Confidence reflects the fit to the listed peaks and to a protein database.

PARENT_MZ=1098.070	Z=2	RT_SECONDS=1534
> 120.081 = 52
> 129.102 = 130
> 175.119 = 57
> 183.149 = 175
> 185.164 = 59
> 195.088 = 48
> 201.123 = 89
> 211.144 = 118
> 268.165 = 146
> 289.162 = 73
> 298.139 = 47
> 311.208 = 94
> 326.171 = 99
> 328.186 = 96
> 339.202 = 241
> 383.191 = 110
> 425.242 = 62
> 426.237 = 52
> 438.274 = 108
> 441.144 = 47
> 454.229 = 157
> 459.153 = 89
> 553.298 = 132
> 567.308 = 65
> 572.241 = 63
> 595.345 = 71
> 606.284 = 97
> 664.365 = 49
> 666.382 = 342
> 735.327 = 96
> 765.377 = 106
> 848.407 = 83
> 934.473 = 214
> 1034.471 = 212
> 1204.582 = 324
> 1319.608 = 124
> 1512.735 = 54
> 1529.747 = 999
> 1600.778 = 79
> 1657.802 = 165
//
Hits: {"VIDPLGAPIDGLGEIESTENR": "fairly high"}
PTMs: none
Calculated mass: 2194.1117 Da
Backbone bonds with an ion: 13 of 20
Measured neutral mass: 2194.125 Da
Order not fixed by the main ion series: V1-D3, P8-I9, G11-L12, G13-E14, S17-E19
Annotated peaks: y1 175.119 | internal PL-CO 183.149 | a2 185.164 | internal PL 211.144 | internal PLG 268.165 | y2 289.162 | internal IDP 326.171 | b3 328.186 | internal PLGA 339.202 | internal DPLG 383.191 | b4 425.242 | internal PIDGLG 553.298 | b6 595.345 | y5 606.284 | b7 666.382 | y6 735.327 | y14^2+ 765.377 | y7 848.407 | y18^2+ 934.473 | y9 1034.471 | y11 1204.582 | y12 1319.608 | y14 1529.747 | y15 1600.778 | y16 1657.802

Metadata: Proteins were proteolysed with trypsin. For these measurements the instrument was Q Exactive HF and fragmentation was done by HCD.